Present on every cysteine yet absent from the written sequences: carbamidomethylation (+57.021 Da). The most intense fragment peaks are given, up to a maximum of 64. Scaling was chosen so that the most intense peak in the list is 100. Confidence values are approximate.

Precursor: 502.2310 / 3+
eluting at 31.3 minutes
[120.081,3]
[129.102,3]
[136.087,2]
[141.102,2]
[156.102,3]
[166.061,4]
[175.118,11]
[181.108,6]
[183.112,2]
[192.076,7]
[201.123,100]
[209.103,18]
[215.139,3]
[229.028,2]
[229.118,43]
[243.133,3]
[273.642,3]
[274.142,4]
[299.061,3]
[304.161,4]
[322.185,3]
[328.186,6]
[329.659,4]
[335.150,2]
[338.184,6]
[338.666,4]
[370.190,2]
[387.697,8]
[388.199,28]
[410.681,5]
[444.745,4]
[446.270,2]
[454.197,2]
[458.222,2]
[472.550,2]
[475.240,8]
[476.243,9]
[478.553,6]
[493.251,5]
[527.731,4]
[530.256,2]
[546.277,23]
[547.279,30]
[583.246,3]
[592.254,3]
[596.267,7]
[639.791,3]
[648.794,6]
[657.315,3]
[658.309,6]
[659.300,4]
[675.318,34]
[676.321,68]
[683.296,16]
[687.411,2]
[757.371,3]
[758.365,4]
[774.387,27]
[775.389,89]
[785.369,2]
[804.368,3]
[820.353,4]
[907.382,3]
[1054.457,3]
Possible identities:
#1 AHLEFSHSYEER | high
Chemical formula: C66H93N19O22
Source protein: Protein ZNF365 (ZNF365, Q70YC5)
Observed mass: 1503.671 Da
Assignments: 120.08 = imm. F; 175.12 = y_1; 181.11 = a_2; 209.10 = b_2; 304.16 = y_2; 322.19 = b_3; 410.68 = y_6++; 454.20 = y_7++; 478.55 = y_11+++; 527.73 = y_8++; 583.25 = y_9-H2O++; 592.25 = y_9++; 596.27 = y_4; 639.79 = y_10-H2O++; 648.79 = y_10++; 683.30 = y_5; 804.37 = b_7-H2O; 820.35 = y_6; 907.38 = y_7; 1054.46 = y_8
Probably co-isolated: DIVEAHYR [z=2] - 229.12 = b_2; 328.19 = b_3; 475.24 = y_3; 546.28 = y_4; 675.32 = y_5; 774.39 = y_6

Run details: In terms of species, the sample is from Homo sapiens. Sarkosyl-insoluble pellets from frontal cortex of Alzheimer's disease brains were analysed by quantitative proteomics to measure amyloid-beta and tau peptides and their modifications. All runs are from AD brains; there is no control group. 1% sarkosyl extraction of frontal cortex, 100,000g pellet, trypsin or Lys-N digestion, stable isotope labelled standards, label-free LC-MS/MS on Orbitrap. Sample details: material: frontal cortex; clinical group: Alzheimer's disease. The peptides result from digestion with trypsin. Instrument: Orbitrap Eclipse; fragmentation: HCD.